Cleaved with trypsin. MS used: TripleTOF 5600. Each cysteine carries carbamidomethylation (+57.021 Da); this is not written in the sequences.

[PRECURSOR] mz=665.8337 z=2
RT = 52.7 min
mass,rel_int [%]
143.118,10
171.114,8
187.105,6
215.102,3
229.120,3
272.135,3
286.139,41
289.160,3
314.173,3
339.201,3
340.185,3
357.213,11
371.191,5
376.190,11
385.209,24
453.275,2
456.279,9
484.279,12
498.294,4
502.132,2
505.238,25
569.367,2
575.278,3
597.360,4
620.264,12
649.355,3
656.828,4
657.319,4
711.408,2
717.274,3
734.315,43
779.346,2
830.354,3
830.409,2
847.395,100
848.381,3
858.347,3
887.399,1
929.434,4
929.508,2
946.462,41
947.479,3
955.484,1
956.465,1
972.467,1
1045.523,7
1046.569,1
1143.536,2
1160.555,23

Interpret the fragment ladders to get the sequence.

The precursor m/z of 665.8337 at charge 2+ translates to a neutral mass of 1329.653 Da.

The y-ion series, read from the C-terminus, with a start of 19.018 (water plus a proton):
y2 289.160: +270.142 = a gap consistent with N + R
y3 376.190: +87.030 = S
y4 505.238: +129.048 = E
y5 620.264: +115.026 = D
y6 734.315: +114.051 = N
y7 847.395: +113.080 = L/I
y8 946.462: +99.067 = V
y9 1045.523: +99.061 = V
y10 1160.555: +115.032 = D
Subtract the last y ion from the whole peptide (MH+): 170.11 = a gap consistent with A + V, or G + L/I

b series | from N-terminus | start H+ (1.007):
b2 171.114: +170.107 = a gap consistent with A + V, or G + L/I
b3 286.139: +115.025 = D
b4 385.209: +99.070 = V
b5 484.279: +99.070 = V
b6 597.360: +113.081 = L/I
b7 711.408: +114.048 = N
b9 955.484: +244.076 = a gap consistent with D + E, or M(+15.99) + P
End of the b ladder to MH+ - H2O: 357.17 = a gap of unknown composition

What the steps support is <170.107>DVVLNDES<270.142>; they leave the rest open. L stands for leucine or isoleucine, which have the same mass.

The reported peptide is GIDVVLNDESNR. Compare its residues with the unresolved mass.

GI weighs 170.106, for the gap of 170.107.
NR weighs 270.144, for the gap of 270.142.
Whole peptide: calculated 1329.652 Da, measured 1329.653.

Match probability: 0.99
Peak labels: 289.160 -> y2, 376.190 -> y3, 505.238 -> y4, 620.264 -> y5, 734.315 -> y6, 847.395 -> y7, 946.462 -> y8, 1045.523 -> y9, 1160.555 -> y10, 171.114 -> b2, 286.139 -> b3, 385.209 -> b4, 484.279 -> b5, 597.360 -> b6, 711.408 -> b7, 955.484 -> b9, 272.135 -> y2-NH3, 717.274 -> y6-NH3, 830.354 -> y7-NH3, 929.434 -> y8-NH3, 1143.536 -> y10-NH3, 143.118 -> a2, 357.213 -> a4, 456.279 -> a5, 569.367 -> a6, 656.828 -> prec-H2O(2+), 657.319 -> prec-NH3(2+), 215.102 -> internal DV, 229.120 -> internal ID, 314.173 -> internal DVV